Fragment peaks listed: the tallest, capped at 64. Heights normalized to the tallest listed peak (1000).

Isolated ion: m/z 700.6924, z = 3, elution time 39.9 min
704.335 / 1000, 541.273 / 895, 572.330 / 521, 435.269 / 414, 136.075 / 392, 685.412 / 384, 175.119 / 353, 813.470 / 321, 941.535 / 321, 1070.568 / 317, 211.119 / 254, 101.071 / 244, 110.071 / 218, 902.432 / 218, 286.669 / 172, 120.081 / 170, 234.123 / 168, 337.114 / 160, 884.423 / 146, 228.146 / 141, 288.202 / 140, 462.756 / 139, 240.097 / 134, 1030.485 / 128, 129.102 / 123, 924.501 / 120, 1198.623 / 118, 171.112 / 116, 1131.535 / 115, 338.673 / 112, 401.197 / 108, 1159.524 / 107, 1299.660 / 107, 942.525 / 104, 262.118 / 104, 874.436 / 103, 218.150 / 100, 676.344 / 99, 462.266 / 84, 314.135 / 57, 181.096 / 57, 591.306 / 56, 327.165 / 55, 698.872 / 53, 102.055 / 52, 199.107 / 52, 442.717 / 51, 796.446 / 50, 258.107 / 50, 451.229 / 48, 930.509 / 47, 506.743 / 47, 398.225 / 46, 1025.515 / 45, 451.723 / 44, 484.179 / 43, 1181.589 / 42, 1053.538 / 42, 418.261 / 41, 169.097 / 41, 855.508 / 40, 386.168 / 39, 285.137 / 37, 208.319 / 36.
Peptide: ARPTDYPTQEQQLHFIR (very high)
PTMs: none; Matched intensity: 86%; Cleavages seen: 13 of 16; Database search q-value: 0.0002; From protein: Choline/ethanolamine kinase (CHKB, Q9Y259); Precursor neutral mass: 2099.055 Da; Residues the ladder does not order: A1-R2, P3-D5
Annotation: 101.07 immonium Q, 102.06 immonium E, 110.07 immonium H, 120.08 immonium F, 136.08 immonium Y, 171.11 int PT-CO, 175.12 y_1, 181.10 int PT-H2O, 199.11 int PT, 211.12 b_2-NH3, 228.15 b_2, 240.10 int QE-H2O, 258.11 int QE, 286.67 y_4++, 288.20 y_2, 314.14 int PTD, 327.17 int PTQ, 386.17 int QEQ, 401.20 b_7++, 435.27 y_3, 442.72 b_8-H2O++, 451.72 b_8++, 462.76 y_7-NH3++, 506.74 b_9-H2O++, 541.27 b_5, 572.33 y_4, 591.31 y_9-NH3++, 676.34 a_6, 685.41 y_5, 698.87 y_11++, 704.34 b_6, 796.45 y_6-NH3, 813.47 y_6, 874.44 a_8, 884.42 b_8-H2O, 902.43 b_8, 924.50 y_7-NH3, 941.54 y_7, 1030.49 b_9, 1053.54 y_8-NH3, 1070.57 y_8, 1131.54 a_10, 1159.52 b_10, 1181.59 y_9-NH3, 1198.62 y_9, 1299.66 y_10

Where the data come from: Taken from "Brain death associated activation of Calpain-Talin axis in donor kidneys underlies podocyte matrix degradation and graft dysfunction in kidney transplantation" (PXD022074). The sample comes from Homo sapiens. Sample conditions: run type: fraction series; material: kidney cortex biopsy, pooled; fraction: gel slice 15. Protease for the digest: trypsin. Which instrument? Q Exactive HF.